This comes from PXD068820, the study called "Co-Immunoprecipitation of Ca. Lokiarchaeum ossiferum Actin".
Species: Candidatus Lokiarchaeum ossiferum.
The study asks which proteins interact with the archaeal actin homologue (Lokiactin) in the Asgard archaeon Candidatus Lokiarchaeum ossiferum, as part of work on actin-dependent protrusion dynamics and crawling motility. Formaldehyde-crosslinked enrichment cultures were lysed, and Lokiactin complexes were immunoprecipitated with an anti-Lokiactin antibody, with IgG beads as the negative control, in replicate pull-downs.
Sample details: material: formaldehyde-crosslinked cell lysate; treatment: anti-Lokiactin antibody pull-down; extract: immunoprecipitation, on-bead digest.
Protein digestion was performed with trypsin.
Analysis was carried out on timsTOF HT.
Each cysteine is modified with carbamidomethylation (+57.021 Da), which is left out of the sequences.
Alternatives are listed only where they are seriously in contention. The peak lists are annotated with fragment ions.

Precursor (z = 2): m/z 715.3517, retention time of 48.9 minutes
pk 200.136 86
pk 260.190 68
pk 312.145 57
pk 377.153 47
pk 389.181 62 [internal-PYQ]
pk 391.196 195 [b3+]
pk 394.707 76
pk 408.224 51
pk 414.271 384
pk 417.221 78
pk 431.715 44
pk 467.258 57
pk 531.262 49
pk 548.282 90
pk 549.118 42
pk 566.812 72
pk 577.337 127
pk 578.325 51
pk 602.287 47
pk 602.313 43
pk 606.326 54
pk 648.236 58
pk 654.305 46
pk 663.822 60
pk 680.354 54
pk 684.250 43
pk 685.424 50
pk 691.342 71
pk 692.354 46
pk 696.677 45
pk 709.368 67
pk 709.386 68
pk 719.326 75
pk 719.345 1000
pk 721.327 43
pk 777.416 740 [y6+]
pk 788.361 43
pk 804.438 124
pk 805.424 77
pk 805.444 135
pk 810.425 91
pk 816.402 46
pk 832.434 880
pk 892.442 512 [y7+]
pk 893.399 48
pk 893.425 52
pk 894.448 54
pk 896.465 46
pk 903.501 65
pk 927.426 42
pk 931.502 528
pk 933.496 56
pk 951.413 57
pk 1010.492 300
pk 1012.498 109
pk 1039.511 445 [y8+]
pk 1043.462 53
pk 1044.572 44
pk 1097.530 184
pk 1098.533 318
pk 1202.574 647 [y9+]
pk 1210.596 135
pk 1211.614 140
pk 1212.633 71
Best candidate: NIYFDPYQLEK (prob. 0.99)
Modified residues: none
Theoretical neutral mass: 1428.6925 Da
Precursor mass error: -2.6 ppm
Share of listed intensity explained: 27%
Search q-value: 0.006
Source protein: MBL fold metallo-hydrolase (NEF87_000826, A0ABY6HMA0)
Position in protein: 30-40
Protein's organism: Candidatus Lokiarchaeum
Observed mass: 1428.689 Da
Probable second peptide in the scan: RDLYGNIVLSGGSTMYPGLK, charge 3, m/z 714.37; its peaks: y4+ 414.271, b4+ 548.282, y5+ 577.337, b6+ 719.345, b7+ 832.434, b8+ 931.502, y10+ 1010.492, y11+ 1097.530